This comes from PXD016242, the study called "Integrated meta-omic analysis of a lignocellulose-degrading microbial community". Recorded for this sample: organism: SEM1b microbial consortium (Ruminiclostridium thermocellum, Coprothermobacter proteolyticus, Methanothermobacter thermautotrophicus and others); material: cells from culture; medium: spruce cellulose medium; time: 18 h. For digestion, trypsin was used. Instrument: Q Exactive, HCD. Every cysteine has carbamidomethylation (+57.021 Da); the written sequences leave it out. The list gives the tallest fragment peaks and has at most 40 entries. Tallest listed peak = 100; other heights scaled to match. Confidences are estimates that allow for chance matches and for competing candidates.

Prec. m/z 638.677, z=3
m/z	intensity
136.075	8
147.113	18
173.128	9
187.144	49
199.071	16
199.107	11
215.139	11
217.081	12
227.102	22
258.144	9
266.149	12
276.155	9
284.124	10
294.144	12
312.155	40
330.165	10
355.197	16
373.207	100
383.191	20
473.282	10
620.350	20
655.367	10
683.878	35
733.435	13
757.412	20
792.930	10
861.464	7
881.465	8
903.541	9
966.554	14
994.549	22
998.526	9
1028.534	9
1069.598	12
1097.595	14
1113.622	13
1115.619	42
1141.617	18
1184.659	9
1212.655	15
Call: ESLAFGPMRPTGLAIPEK [very high, 99%]
Theoretical neutral mass: 1913.0081 Da; Share of listed intensity explained: 50%; Bonds covered: 8 of 17; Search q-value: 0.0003
Fragment annotation:
136.075	8	?
147.113	18	y(1)
173.128	9	?
187.144	49	?
199.071	16	b(2)-18
199.107	11	int. PT
215.139	11	?
217.081	12	b(2)
227.102	22	int. PE
258.144	9	y(2)-18
266.149	12	?
276.155	9	y(2)
284.124	10	?
294.144	12	?
312.155	40	b(3)-18
330.165	10	b(3)
355.197	16	y(3)-18
373.207	100	y(3)
383.191	20	b(4)-18
473.282	10	?
620.350	20	?
655.367	10	y(12)(2+)
683.878	35	y(13)(2+)
733.435	13	?
757.412	20	y(14)(2+)
792.930	10	y(15)(2+)
861.464	7	?
881.465	8	?
903.541	9	?
966.554	14	?
994.549	22	?
998.526	9	?
1028.534	9	?
1069.598	12	?
1097.595	14	?
1113.622	13	?
1115.619	42	?
1141.617	18	?
1184.659	9	?
1212.655	15	?